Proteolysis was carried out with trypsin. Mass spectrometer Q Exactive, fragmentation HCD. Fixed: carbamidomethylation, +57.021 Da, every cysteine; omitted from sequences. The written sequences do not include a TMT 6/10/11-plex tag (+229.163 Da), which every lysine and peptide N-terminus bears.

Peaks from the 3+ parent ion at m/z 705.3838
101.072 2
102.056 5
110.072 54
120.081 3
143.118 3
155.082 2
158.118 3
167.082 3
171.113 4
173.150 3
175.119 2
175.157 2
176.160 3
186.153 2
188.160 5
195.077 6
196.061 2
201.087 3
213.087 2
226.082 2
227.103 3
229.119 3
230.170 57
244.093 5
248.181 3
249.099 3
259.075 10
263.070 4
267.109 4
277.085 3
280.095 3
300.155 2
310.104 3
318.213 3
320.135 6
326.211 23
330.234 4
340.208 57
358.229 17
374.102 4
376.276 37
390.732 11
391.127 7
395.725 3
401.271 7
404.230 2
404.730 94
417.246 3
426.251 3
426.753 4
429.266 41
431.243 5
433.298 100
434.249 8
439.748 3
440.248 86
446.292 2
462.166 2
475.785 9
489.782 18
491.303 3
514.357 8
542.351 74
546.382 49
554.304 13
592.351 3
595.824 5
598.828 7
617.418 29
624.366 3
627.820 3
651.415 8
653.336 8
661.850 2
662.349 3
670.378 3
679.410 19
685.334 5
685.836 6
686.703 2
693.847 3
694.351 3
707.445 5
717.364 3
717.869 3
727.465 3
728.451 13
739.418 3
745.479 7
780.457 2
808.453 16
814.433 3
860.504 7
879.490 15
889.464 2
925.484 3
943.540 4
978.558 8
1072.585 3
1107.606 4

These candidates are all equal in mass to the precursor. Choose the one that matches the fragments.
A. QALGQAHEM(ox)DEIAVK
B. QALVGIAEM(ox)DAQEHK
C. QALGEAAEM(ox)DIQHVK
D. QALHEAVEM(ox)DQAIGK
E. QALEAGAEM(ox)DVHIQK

(D)

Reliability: confident, 99%
Identified fragments: 101.07 immonium Q | 102.06 immonium E | 110.07 immonium H | 143.12 int(AV-CO) | 171.11 int(AV) | 201.09 int(EA) | 229.12 int(VE) | 230.17 intact tag | 244.09 int(DQ) | 249.10 int(HE-H2O) | 259.08 int(EM(ox)-H2O) | 263.07 int(M(ox)D) | 267.11 int(HE) | 277.09 int(EM(ox)) | 300.16 int(EAV) | 330.23 a1 | 340.21 b4²⁺ | 358.23 b1 | 376.28 y1 | 391.13 int(M(ox)DQ) | 395.73 b5-H2O²⁺ | 401.27 a2 | 404.73 b5²⁺ | 429.27 b2 | 431.24 b6-H2O²⁺ | 433.30 y2 | 440.25 b6²⁺ | 462.17 int(M(ox)DQA) | 489.78 b7²⁺ | 514.36 a3 | 542.35 b3 | 546.38 y3 | 554.30 b8²⁺ | 617.42 y4 | 627.82 b9²⁺ | 651.42 a4 | 679.41 b4 | 685.33 b10²⁺ | 685.84 b10²⁺ isotope | 728.45 y5-NH3 | 745.48 y5 | 780.46 a5 | 808.45 b5 | 860.50 y6 | 879.49 b6 | 943.54 y7-CH4SO | 978.56 b7 | 1072.59 y8-CH4SO | 1107.61 b8